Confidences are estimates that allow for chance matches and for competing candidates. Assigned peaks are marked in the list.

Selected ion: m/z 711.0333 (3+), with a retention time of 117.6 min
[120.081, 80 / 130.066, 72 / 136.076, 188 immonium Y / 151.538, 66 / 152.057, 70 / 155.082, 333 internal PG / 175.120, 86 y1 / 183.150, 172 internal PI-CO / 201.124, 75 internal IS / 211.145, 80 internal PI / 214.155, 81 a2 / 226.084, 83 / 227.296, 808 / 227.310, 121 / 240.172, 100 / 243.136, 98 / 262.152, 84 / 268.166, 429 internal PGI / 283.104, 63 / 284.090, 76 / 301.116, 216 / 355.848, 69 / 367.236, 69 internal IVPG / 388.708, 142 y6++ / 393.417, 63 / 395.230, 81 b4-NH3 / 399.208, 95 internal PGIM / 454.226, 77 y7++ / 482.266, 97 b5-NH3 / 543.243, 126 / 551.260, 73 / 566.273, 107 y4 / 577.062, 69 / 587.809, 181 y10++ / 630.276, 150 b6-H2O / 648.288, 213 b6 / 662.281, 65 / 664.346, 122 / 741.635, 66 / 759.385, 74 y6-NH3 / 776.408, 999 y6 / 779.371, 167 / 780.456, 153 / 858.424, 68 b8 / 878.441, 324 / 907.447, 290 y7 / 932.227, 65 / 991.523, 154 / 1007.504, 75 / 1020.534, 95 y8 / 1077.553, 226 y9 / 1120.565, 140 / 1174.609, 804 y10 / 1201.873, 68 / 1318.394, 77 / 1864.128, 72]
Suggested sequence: QIGISC(+45.99)PIVPGIMPINNYR (0.99)
Modifications: methylthio (MMTS) blocking on C6
Molecular formula: C94H155N25O25S3
Mass error: -0.3 ppm
Share of listed intensity explained: 57%
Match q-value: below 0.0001
From protein: Methylenetetrahydrofolate reductase (NADH) 2 (MTHFR2, O80585)
Protein positions: 210-228
Measured neutral mass: 2130.078 Da

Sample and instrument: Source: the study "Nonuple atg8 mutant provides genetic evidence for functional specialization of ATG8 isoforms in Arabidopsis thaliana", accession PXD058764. Taxonomy: Arabidopsis thaliana. Experimental condition: strain: Col-0; material: seedlings, 7-day-old; extract: streptavidin pull-down of biotinylated proteins, on-bead trypsin digest. Digestion of the proteins employed trypsin. Which instrument and fragmentation? Orbitrap Exploris 480 and HCD.